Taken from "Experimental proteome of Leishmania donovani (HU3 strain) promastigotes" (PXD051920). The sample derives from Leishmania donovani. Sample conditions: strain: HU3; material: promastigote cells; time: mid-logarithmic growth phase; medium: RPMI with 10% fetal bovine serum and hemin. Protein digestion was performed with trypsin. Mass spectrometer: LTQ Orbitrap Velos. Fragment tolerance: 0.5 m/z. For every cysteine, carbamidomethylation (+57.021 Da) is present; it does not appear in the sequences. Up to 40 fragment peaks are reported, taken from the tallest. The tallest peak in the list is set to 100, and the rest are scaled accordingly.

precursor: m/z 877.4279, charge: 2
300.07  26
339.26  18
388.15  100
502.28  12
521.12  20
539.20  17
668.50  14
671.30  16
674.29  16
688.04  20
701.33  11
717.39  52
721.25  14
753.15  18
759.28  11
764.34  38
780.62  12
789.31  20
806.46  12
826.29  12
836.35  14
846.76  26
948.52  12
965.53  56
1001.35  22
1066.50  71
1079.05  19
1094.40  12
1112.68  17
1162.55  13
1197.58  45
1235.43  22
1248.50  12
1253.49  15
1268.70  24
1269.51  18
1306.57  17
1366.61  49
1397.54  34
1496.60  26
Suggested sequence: EQVEAMTTFDTLPSGK
Confidence: 99%
Formula: C75H120N18O28S; Intensity explained: 60%; Backbone bonds with an ion: 9 of 15; Residues whose order the peaks leave open: E1-Q2, T8-F9, D10-T11, P13-K16
Ion assignments: 388.15 = y4; 717.39 = y7; 965.53 = y9; 1066.50 = y10; 1197.58 = y11; 1268.70 = y12; 1397.54 = y13; 1496.60 = y14; 789.31 = b7; 1253.49 = b11; 1366.61 = b12; 948.52 = y9-17; 339.26 = b3-18; 539.20 = b5-18; 671.30 = b6-17; 1235.43 = b11-18; 1269.51 = y12 iso1